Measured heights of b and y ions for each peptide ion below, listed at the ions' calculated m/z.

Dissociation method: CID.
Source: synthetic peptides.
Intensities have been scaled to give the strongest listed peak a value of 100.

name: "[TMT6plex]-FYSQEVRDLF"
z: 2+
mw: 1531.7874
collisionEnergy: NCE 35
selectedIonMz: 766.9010
peak_list:
  627.819: 100  # b8²⁺
  884.435: 59  # b5
  649.367: 54  # y5
  684.361: 30  # b9²⁺
  1156.563: 20  # y9
  570.306: 18  # b7²⁺
  993.500: 12  # y8
  377.239: 11  # b1
  983.504: 11  # b6
  540.302: 9  # b2
  627.334: 8  # b3
  755.393: 8  # b4
  550.298: 4  # y4
  906.468: 3  # y7
  578.785: 2  # y9²⁺
  778.409: 2  # y6
  1139.605: 2  # b7

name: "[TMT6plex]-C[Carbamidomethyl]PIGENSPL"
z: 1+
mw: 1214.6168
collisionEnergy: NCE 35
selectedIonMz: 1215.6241
peak_list:
  987.477: 100  # b7
  900.445: 43  # b6
  826.430: 39  # y8
  786.402: 37  # b5
  600.338: 19  # b3
  390.201: 15  # b1
  657.359: 11  # b4
  1084.529: 10  # b8
  487.254: 3  # b2
  616.294: 1  # y6

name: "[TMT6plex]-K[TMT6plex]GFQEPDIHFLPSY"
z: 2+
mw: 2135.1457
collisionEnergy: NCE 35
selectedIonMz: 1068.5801
peak_list:
  886.001: 100  # b11²⁺
  755.925: 67  # b9²⁺
  829.459: 57  # b10²⁺
  630.853: 27  # b7²⁺
  1260.699: 27  # b7
  687.395: 13  # b8²⁺
  1048.619: 13  # b5
  1373.783: 13  # b8
  876.461: 8  # y7
  978.043: 7  # b13²⁺
  763.377: 6  # y6
  919.577: 4  # b4
  587.428: 3  # b1
  746.859: 3  # y12²⁺
  934.527: 3  # b12²⁺
  1657.910: 3  # b10
  366.166: 2  # y3
  479.250: 2  # y4
  644.450: 2  # b2
  791.518: 2  # b3
  1088.541: 2  # y9
  1510.842: 2  # b9
  1770.994: 2  # b11
  673.325: 1  # y11²⁺

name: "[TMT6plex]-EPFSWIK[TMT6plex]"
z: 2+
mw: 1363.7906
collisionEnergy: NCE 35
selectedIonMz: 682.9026
peak_list:
  1006.592: 100  # y6
  359.213: 50  # b1
  376.276: 24  # y1
  489.360: 15  # y2
  762.471: 15  # y4
  989.529: 13  # b6
  876.445: 11  # b5
  675.439: 9  # y3
  603.334: 8  # b3
  690.366: 5  # b4
  909.540: 4  # y5
  503.800: 3  # y6²⁺
  456.266: 2  # b2

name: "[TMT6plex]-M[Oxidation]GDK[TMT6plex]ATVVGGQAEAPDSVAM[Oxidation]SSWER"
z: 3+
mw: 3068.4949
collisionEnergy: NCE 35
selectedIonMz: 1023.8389
peak_list:
  981.446: 100  # y8
  895.480: 69  # b14²⁺
  1280.558: 65  # y11
  859.961: 58  # b13²⁺
  996.460: 50  # y19²⁺
  1261.131: 31  # y22²⁺
  795.440: 27  # b12²⁺
  1351.595: 27  # y12
  759.921: 23  # b11²⁺
  1001.519: 19  # b16²⁺
  1068.478: 19  # y9
  638.870: 15  # b8²⁺
  882.377: 15  # y7
  1480.637: 15  # y13
  589.336: 12  # b7²⁺
  664.305: 12  # y5
  1448.199: 12  # b24²⁺
  1551.674: 12  # y14
  549.254: 8  # b3
  695.892: 8  # b10²⁺
  868.881: 8  # y16²⁺
  1094.570: 8  # b18²⁺
  1130.088: 8  # b19²⁺
  1203.606: 8  # b20²⁺
  1276.734: 8  # b8
  1793.776: 8  # y17
  640.782: 4  # y11²⁺
  667.381: 4  # b9²⁺
  811.340: 4  # y6
  977.549: 4  # b5
  1177.665: 4  # b7

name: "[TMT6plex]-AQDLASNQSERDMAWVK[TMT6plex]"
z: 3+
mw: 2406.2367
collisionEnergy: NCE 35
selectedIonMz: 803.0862
peak_list:
  932.483: 100  # y14²⁺
  544.293: 60  # b3
  772.879: 31  # b12²⁺
  376.276: 26  # y1
  567.818: 24  # y7²⁺
  863.501: 23  # y5
  728.414: 21  # b5
  966.957: 21  # b15²⁺
  661.423: 19  # y3
  732.461: 18  # y4
  475.344: 17  # y2
  657.377: 17  # b4
  1016.491: 17  # b16²⁺
  1054.026: 16  # y16²⁺
  875.941: 14  # y13²⁺
  739.885: 13  # y10²⁺
  715.365: 10  # b11²⁺
  873.918: 10  # b14²⁺
  838.399: 9  # b13²⁺
  840.422: 8  # y12²⁺
  978.528: 8  # y6
  989.996: 8  # y15²⁺
  1057.548: 7  # b8
  1273.622: 7  # b10
  301.207: 6  # b1
  429.266: 6  # b2
  929.489: 6  # b7
  675.856: 5  # y9²⁺
  815.446: 5  # b6
  632.339: 4  # y8²⁺
  331.215: 3  # y3²⁺
  489.768: 3  # y6²⁺
  1144.580: 3  # b9
  1134.629: 2  # y7
  796.906: 1  # y11²⁺
  1263.672: 1  # y8
  1350.704: 1  # y9
  1544.750: 1  # b12

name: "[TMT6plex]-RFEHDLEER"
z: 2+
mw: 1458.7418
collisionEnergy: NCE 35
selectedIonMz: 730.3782
peak_list:
  914.468: 100  # b5
  546.288: 99  # y4
  1156.595: 45  # b7
  304.162: 40  # y2
  662.382: 24  # b3
  1285.637: 22  # b8
  798.374: 20  # y6
  643.322: 14  # b8²⁺
  1074.485: 13  # y8
  799.441: 12  # b4
  457.738: 9  # b5²⁺
  661.315: 8  # y5
  386.271: 7  # b1
  578.801: 7  # b7²⁺
  514.280: 4  # b6²⁺
  533.340: 3  # b2
  927.417: 3  # y7
  1027.552: 3  # b6
  400.224: 2  # b4²⁺

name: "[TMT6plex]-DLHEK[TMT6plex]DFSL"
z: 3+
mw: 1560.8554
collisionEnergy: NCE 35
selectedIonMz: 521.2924
peak_list:
  598.837: 100  # b6²⁺
  345.197: 74  # b1
  609.340: 69  # y8²⁺
  672.372: 37  # b7²⁺
  541.324: 31  # b5²⁺
  298.174: 29  # b3²⁺
  362.695: 26  # b4²⁺
  458.281: 26  # b2
  595.340: 20  # b3
  715.888: 14  # b8²⁺
  838.487: 11  # y5
  967.530: 11  # y6
  219.134: 9  # y2
  724.383: 9  # b4
  366.202: 6  # y3
  552.798: 6  # y7²⁺

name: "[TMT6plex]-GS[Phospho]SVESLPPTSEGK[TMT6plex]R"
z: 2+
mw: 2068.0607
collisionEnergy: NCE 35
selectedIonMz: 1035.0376
peak_list:
  1003.573: 100  # y7
  1100.626: 100  # y8
  769.333: 21  # b5
  589.398: 20  # y3
  1300.742: 19  # y10
  906.521: 16  # y6
  947.982: 13  # b14²⁺
  1213.710: 12  # y9
  969.449: 11  # b7
  891.945: 7  # y14²⁺
  805.473: 6  # y5
  808.446: 6  # y13²⁺
  1429.785: 6  # y11
  1615.885: 6  # y13
  640.290: 5  # b4
  650.875: 5  # y10²⁺
  718.441: 4  # y4
  1264.602: 4  # b10
  1480.677: 4  # b12
  1894.956: 4  # b14
  454.190: 3  # b2
  532.377: 3  # y2
  550.817: 3  # y8²⁺
  607.359: 3  # y9²⁺
  715.396: 3  # y11²⁺
  764.930: 3  # y12²⁺
  856.365: 3  # b6
  1066.502: 3  # b8
  502.290: 2  # y7²⁺
  541.222: 2  # b3
  1528.853: 2  # y12
  1351.634: 1  # b11
  1537.698: 1  # b13

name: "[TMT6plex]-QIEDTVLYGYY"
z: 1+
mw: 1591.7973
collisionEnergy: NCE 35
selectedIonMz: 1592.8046
peak_list:
  1028.583: 100  # b7
  715.382: 69  # b4
  915.498: 69  # b6
  1191.646: 61  # b8
  816.430: 36  # b5
  1248.667: 31  # b9
  1411.731: 20  # b10
  600.355: 12  # b3
  471.313: 5  # b2

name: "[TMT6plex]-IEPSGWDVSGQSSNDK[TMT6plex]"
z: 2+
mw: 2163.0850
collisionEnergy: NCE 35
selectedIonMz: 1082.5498
peak_list:
  1014.509: 100  # b7
  1150.590: 78  # y9
  1051.522: 54  # y8
  1692.803: 50  # y14
  472.297: 47  # b2
  376.276: 44  # y1
  1788.824: 39  # b15
  964.490: 25  # y7
  779.410: 24  # y5
  1265.617: 20  # y10
  1113.578: 18  # b8
  1385.690: 14  # b11
  899.482: 13  # b6
  1200.610: 13  # b9
  343.254: 12  # b1
  1821.845: 11  # y15
  692.378: 10  # y4
  1508.718: 10  # y12
  713.403: 9  # b5
  656.382: 7  # b4
  605.346: 6  # y3
  846.905: 6  # y14²⁺
  491.303: 5  # y2
  907.468: 5  # y6
  1451.696: 5  # y11
  1595.750: 5  # y13
  1472.722: 4  # b12
  1673.797: 4  # b14
  1257.631: 3  # b10
  569.350: 2  # b3
  754.863: 2  # y12²⁺
  1559.754: 2  # b13
  575.799: 1  # y9²⁺
  911.426: 1  # y15²⁺

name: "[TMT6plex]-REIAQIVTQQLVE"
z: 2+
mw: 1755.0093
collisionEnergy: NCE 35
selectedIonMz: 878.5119
peak_list:
  699.435: 100  # b4
  804.985: 82  # b12²⁺
  755.451: 73  # b11²⁺
  1039.646: 20  # b7
  634.880: 11  # b9²⁺
  940.578: 10  # b6
  827.494: 7  # b5
  1268.752: 7  # b9
  1140.694: 6  # b8
  1396.811: 4  # b10
  470.793: 3  # b6²⁺
  520.327: 3  # b7²⁺
  628.398: 3  # b3
  515.314: 2  # b2
  1509.895: 2  # b11
  386.271: 1  # b1
  570.851: 1  # b8²⁺

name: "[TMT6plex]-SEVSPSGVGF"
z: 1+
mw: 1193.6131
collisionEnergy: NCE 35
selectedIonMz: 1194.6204
peak_list:
  972.520: 100  # b8
  632.345: 60  # b4
  873.452: 45  # b7
  545.313: 33  # b3
  1029.541: 33  # b9
  446.245: 26  # b2
  816.430: 15  # b6
  563.282: 7  # y6
  650.314: 4  # y7
  729.398: 2  # b5

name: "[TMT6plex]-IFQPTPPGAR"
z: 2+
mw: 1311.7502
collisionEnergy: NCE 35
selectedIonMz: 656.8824
peak_list:
  695.383: 100  # y7
  970.510: 96  # y9
  618.381: 93  # b3
  816.482: 60  # b5
  343.254: 46  # b1
  490.323: 38  # b2
  497.283: 27  # y5
  823.442: 26  # y8
  1138.646: 13  # b9
  400.230: 6  # y4
  598.331: 4  # y6
  715.434: 4  # b4
  1067.609: 1  # b8